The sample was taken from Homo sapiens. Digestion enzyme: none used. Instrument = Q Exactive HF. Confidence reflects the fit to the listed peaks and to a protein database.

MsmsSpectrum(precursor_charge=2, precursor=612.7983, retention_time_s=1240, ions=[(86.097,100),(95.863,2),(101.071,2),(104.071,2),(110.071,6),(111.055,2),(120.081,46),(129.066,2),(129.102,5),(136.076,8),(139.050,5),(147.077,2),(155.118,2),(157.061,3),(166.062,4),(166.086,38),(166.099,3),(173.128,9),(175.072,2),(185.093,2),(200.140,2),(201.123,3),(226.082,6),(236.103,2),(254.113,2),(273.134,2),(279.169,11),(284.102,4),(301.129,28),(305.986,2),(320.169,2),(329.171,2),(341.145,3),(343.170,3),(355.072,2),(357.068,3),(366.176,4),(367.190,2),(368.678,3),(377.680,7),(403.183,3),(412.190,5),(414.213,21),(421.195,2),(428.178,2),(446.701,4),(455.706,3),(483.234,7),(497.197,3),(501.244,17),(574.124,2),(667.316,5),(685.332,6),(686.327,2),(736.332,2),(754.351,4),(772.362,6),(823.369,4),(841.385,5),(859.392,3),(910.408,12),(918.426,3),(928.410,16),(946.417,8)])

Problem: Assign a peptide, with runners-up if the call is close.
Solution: YHISPSSSSLF
Assignment confidence: confident

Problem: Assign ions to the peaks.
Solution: 166.09: y1 | 279.17: y2 | 301.13: b2 | 414.21: b3 | 501.24: b4 | 685.33: b6 | 343.17: b6++ | 772.36: b7 | 859.39: b8 | 946.42: b9 | 483.23: b4-H2O | 667.32: b6-H2O | 754.35: b7-H2O | 377.68: b7-H2O++ | 841.39: b8-H2O | 421.20: b8-H2O++ | 928.41: b9-H2O | 273.13: a2 | 918.43: a9 | 147.08: int. SS-CO | 157.06: int. SS-H2O | 173.13: int. IS-CO | 175.07: int. SS | 185.09: int. SP | 201.12: int. IS | 86.10: imm(L/I) | 110.07: imm(H) | 120.08: imm(F) | 136.08: imm(Y)

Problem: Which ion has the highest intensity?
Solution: m/z 86.097 is labelled imm(L/I), which refers to the immonium ion of leucine or isoleucine.